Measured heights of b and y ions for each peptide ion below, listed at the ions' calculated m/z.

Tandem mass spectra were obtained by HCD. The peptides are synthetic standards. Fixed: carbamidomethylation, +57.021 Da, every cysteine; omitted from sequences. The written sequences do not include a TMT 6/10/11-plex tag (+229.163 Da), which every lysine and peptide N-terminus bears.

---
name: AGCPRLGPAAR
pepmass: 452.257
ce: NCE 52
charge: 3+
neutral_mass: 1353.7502
mz_array: [175.119, 207.627, 246.156, 301.207, 317.193, 358.229, 386.210, 414.246, 419.256, 442.752, 471.267, 518.259, 519.789, 584.352, 615.312]
intensity_array: [100, 3, 9, 43, 12, 56, 28, 16, 3, 2, 45, 48, 1, 18, 2]
label: ["y1+", "y4++", "y2+", "b1+", "y3+", "b2+", "b5++", "y4+", "y8++", "b6++", "y5+", "b3+", "b8++", "y6+", "b4+"]

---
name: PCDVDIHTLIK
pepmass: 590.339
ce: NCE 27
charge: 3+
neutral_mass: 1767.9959
mz_array: [376.276, 420.779, 477.321, 489.360, 533.763, 602.281, 602.444, 640.829, 697.371, 701.349, 703.492, 816.376, 840.550, 929.460, 1066.519]
intensity_array: [41, 41, 87, 65, 73, 21, 62, 22, 11, 3, 86, 100, 5, 43, 1]
label: ["y1+", "y5++", "y6++", "y2+", "b7++", "b3+", "y3+", "b9++", "b10++", "b4+", "y4+", "b5+", "y5+", "b6+", "b7+"]

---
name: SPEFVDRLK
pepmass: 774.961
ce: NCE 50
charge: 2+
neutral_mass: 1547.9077
mz_array: [317.202, 376.276, 414.255, 489.360, 543.298, 645.461, 690.366, 789.434, 859.556, 904.461, 1006.625, 1060.562, 1135.667, 1232.720]
intensity_array: [100, 89, 3, 48, 77, 51, 34, 8, 3, 22, 7, 4, 3, 8]
label: ["b1+", "y1+", "b2+", "y2+", "b3+", "y3+", "b4+", "b5+", "y5+", "b6+", "y6+", "b7+", "y7+", "y8+"]

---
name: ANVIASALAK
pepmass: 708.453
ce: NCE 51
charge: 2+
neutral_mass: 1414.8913
mz_array: [301.207, 376.276, 415.250, 447.313, 514.319, 560.397, 627.403, 631.434, 698.440, 718.466, 785.472, 789.503, 856.509]
intensity_array: [49, 17, 100, 12, 45, 4, 21, 3, 13, 2, 7, 2, 2]
label: ["b1+", "y1+", "b2+", "y2+", "b3+", "y3+", "b4+", "y4+", "b5+", "y5+", "b6+", "y6+", "b7+"]

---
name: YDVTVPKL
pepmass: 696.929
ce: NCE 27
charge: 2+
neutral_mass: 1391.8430
mz_array: [393.234, 508.260, 586.413, 607.329, 631.381, 685.481, 708.377, 786.529, 807.445, 885.597, 1000.624]
intensity_array: [23, 68, 100, 26, 29, 13, 23, 25, 63, 37, 16]
label: ["b1+", "b2+", "y3+", "b3+", "b7++", "y4+", "b4+", "y5+", "b5+", "y6+", "y7+"]

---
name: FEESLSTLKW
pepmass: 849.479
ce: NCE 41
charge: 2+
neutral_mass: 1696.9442
mz_array: [205.097, 377.239, 506.281, 562.355, 635.324, 675.439, 722.356, 747.434, 776.487, 835.440, 863.519, 922.472, 976.603, 1023.520, 1063.635, 1136.604, 1192.677, 1321.720]
intensity_array: [1, 52, 72, 68, 84, 28, 100, 14, 20, 54, 32, 55, 10, 31, 13, 18, 7, 9]
label: ["y1+", "b1+", "b2+", "y2+", "b3+", "y3+", "b4+", "b9++", "y4+", "b5+", "y5+", "b6+", "y6+", "b7+", "y7+", "b8+", "y8+", "y9+"]

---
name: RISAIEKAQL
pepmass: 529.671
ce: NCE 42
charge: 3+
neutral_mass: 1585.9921
mz_array: [132.102, 193.639, 260.160, 293.697, 329.216, 385.758, 386.271, 450.279, 499.355, 628.908, 657.424, 664.427, 688.456, 728.456, 770.509, 817.498, 899.551, 930.582, 1201.735]
intensity_array: [29, 41, 11, 29, 40, 25, 44, 100, 3, 71, 36, 44, 36, 14, 19, 34, 63, 7, 5]
label: ["y1+", "b1++", "y2+", "b3++", "b4++", "b5++", "b1+", "b6++", "b2+", "b7++", "b4+", "b8++", "y4+", "b9++", "b5+", "y5+", "b6+", "y6+", "y9+"]

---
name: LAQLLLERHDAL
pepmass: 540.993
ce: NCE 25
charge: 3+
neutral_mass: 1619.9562
mz_array: [132.102, 203.139, 306.167, 318.166, 343.254, 370.688, 414.291, 427.230, 455.225, 483.772, 540.314, 542.350, 583.877, 611.326, 652.406, 655.434, 709.919, 740.369, 745.438, 768.518, 853.453, 966.537, 1010.645]
intensity_array: [8, 11, 11, 2, 4, 4, 6, 21, 4, 17, 100, 70, 17, 9, 28, 91, 40, 36, 21, 30, 74, 17, 4]
label: ["y1+", "y2+", "y5++", "y3+", "b1+", "y6++", "b2+", "y7++", "y4+", "y8++", "y9++", "b3+", "b8++", "y5+", "b9++", "b4+", "b10++", "y6+", "b11++", "b5+", "y7+", "y8+", "b7+"]

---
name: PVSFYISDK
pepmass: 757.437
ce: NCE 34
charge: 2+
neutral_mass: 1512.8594
mz_array: [327.223, 376.276, 426.291, 491.303, 513.323, 578.335, 660.392, 691.419, 823.455, 854.482, 936.539, 1001.551, 1023.571, 1088.583, 1138.598, 1187.651]
intensity_array: [2, 100, 38, 12, 26, 32, 23, 19, 24, 17, 14, 11, 4, 15, 21, 5]
label: ["b1+", "y1+", "b2+", "y2+", "b3+", "y3+", "b4+", "y4+", "b5+", "y5+", "b6+", "y6+", "b7+", "y7+", "b8+", "y8+"]

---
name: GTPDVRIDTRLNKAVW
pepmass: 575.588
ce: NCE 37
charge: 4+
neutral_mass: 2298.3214
mz_array: [205.097, 287.192, 388.239, 485.292, 542.303, 567.344, 600.319, 608.872, 666.385, 722.927]
intensity_array: [2, 1, 6, 3, 7, 100, 56, 28, 2, 3]
label: ["y1+", "b1+", "b2+", "b3+", "b8++", "y12+++", "b4+", "y8++", "y9++", "y10++"]

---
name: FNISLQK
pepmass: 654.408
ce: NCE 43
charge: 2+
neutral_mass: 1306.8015
mz_array: [376.276, 377.239, 491.282, 504.334, 604.366, 617.418, 691.398, 704.450, 804.482, 817.534, 931.577, 932.540]
intensity_array: [56, 51, 100, 44, 35, 24, 46, 42, 14, 10, 13, 12]
label: ["y1+", "b1+", "b2+", "y2+", "b3+", "y3+", "b4+", "y4+", "b5+", "y5+", "y6+", "b6+"]

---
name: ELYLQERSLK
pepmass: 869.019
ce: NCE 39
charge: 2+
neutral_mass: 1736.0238
mz_array: [359.213, 376.276, 472.297, 489.360, 551.843, 576.392, 581.327, 624.843, 633.374, 635.360, 681.385, 689.916, 732.493, 748.444, 861.536, 876.503, 989.594, 1005.545, 1102.678, 1161.646, 1265.741, 1361.763, 1378.826]
intensity_array: [100, 59, 68, 16, 6, 33, 14, 9, 8, 66, 6, 29, 25, 31, 9, 23, 11, 13, 14, 6, 15, 5, 16]
label: ["b1+", "y1+", "b2+", "y2+", "y7++", "y3+", "b7++", "b8++", "y8++", "b3+", "b9++", "y9++", "y4+", "b4+", "y5+", "b5+", "y6+", "b6+", "y7+", "b7+", "y8+", "b9+", "y9+"]

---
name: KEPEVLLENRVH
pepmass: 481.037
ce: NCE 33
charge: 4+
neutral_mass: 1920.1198
mz_array: [156.077, 255.145, 263.148, 294.218, 327.670, 358.739, 384.212, 407.265, 411.246, 440.754, 471.787, 521.321, 525.289, 556.335, 577.863, 589.357, 634.405, 654.332, 698.926, 767.416, 880.500]
intensity_array: [15, 1, 5, 2, 2, 18, 5, 6, 2, 2, 100, 81, 17, 15, 37, 2, 5, 23, 2, 15, 3]
label: ["y1+", "y2+", "y4++", "b1++", "y5++", "b2++", "y6++", "b3++", "y3+", "y7++", "b4++", "b5++", "y4+", "b10+++", "b6++", "b11+++", "b7++", "y5+", "b8++", "y6+", "y7+"]